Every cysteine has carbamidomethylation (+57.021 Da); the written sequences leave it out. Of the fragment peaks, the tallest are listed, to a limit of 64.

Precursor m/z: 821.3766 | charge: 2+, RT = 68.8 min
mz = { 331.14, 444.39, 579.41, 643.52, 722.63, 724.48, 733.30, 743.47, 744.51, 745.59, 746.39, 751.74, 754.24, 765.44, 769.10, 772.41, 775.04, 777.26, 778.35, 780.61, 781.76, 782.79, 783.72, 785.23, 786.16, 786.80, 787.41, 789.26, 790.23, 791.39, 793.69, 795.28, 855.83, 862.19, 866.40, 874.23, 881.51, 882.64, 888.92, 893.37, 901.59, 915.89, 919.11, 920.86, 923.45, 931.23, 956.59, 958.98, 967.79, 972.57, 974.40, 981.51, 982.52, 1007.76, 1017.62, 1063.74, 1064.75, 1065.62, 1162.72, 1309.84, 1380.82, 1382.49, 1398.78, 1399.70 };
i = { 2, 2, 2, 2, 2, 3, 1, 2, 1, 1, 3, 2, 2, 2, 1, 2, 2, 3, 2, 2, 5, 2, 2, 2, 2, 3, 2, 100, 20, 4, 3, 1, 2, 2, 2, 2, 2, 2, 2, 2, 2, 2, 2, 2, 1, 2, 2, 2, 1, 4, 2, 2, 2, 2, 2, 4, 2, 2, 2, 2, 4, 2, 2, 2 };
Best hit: M[Oxidation]NAM[Oxidation]VCCSLVSIPK
ID confidence: high, 90%
Theoretical neutral mass: 1640.7394 Da
Precursor mass error: -0.5 ppm
Matched intensity: 5%
From protein: Chicken beta-microseminoprotein-like 3 (A0A8M0FGD4)
Location: 37-50
Neutral mass: 1640.739 Da
Explained peaks: 1063.74 [y9], 1398.78 [b12], 881.51 [b7-H2O], 1064.75 [y9 iso1], 1399.70 [b12 iso1]

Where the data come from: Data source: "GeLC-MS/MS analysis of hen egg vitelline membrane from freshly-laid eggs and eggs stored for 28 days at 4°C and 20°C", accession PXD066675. The material is from Gallus gallus. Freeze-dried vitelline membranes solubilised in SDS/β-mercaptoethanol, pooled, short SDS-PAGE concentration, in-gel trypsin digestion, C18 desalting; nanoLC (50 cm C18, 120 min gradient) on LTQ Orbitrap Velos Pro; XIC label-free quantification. The sample was digested using trypsin. The peptides were measured on LTQ Orbitrap Velos. Low-resolution MS/MS; allow 0.5 m/z on fragment masses.